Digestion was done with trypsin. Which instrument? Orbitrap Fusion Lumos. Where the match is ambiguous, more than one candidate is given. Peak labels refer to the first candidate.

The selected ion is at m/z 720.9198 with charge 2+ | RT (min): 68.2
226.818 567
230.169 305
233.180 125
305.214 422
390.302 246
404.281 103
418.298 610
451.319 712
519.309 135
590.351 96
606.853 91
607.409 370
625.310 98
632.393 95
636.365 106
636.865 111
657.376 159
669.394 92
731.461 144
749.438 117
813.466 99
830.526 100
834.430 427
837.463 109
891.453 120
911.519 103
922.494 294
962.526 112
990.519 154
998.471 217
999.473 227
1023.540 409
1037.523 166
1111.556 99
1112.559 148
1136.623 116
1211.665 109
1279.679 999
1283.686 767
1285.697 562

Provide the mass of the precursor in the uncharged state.
M = (m/z − 1.00728) × 2 = 1439.825 Da.

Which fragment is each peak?
451.319 y1, 607.409 y3, 837.463 y5, 1023.540 y6, 418.298 b1, 834.430 b4, 891.453 b5, 990.519 b6, 390.302 a1, 962.526 a6, 305.214 tag ion

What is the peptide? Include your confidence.
[TMTpro]-IWDDGVK[TMTpro]
How sure: probable, 95%
Probably mixed in: [TMTpro]-VDLVVYTGDR [z=2] - 519.309 b2, 632.393 b3, 731.461 b4, 830.526 b5, 922.494 y8, 1037.523 y9